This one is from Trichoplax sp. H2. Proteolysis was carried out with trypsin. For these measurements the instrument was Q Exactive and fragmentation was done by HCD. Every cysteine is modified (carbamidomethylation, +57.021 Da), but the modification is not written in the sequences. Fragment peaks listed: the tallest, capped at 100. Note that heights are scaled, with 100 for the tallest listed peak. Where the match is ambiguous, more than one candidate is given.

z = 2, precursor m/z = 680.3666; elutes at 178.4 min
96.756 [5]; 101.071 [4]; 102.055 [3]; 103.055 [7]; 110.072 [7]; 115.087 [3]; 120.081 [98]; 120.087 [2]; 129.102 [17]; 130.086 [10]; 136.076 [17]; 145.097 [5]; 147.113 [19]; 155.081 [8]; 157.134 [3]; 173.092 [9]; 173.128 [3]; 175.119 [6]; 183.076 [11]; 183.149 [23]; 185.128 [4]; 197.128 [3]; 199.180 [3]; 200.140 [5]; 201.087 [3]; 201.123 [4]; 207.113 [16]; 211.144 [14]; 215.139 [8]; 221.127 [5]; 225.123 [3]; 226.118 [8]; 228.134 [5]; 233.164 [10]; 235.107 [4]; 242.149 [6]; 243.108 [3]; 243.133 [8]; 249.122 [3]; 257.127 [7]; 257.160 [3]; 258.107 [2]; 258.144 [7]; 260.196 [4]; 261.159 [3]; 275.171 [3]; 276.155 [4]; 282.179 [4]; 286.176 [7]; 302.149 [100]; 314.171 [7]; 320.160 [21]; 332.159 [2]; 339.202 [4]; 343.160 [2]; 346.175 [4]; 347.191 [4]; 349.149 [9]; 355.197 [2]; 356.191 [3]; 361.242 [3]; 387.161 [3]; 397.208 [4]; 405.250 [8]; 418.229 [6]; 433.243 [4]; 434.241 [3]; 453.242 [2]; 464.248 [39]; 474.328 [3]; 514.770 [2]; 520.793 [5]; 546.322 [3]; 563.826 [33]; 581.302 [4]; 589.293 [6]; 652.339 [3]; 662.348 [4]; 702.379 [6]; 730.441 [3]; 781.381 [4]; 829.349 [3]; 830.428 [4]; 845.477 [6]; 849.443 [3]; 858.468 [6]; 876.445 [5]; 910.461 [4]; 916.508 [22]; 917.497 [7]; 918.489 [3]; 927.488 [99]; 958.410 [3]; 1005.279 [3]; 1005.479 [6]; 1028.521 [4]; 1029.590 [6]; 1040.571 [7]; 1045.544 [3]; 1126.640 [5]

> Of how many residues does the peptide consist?
Length: 12 residues.

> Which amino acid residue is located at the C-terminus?
K (lysine).

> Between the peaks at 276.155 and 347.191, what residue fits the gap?
The residue mass of alanine (A) is 71.037, which matches the gap of 71.036.

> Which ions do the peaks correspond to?
* 147.113 = y1 +K
* 276.155 = y2 +E
* 347.191 = y3 +A
* 589.293 = y5 +NQ
* 702.379 = y6 +L
* 830.428 = y7 +Q
* 927.488 = y8 +P
* 464.248 = y8^2
* 1040.571 = y9 +L
* 520.793 = y9^2
* 173.092 = b2 +AT
* 320.160 = b3 +F
* 433.243 = b4 +L
* 129.102 = y1-18
* 130.086 = y1-17
* 258.144 = y2-18
* 910.461 = y8-17
* 155.081 = b2-18
* 302.149 = b3-18
* 145.097 = a2
* 405.250 = a4
* 183.076 = AE-18 internal
* 183.149 = LP-28 internal
* 200.140 = LN-28 internal
* 201.087 = AE internal
* 211.144 = LP internal
* 221.127 = TF-28 internal
* 226.118 = PQ internal
* 228.134 = LN internal
* 233.164 = FL-28 internal
* 242.149 = QL internal
* 243.108 = NQ internal
* 249.122 = TF internal
* 261.159 = FL internal
* 339.202 = LPQ internal
* 356.191 = QLN internal
* 453.242 = PQLN internal
* 581.302 = PQLNQ internal
* 652.339 = PQLNQA internal
* 101.071 = Q immonium
* 102.055 = E immonium
* 120.081 = F immonium

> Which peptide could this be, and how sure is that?
ATFLPQLNQAEK
Reliability: very strong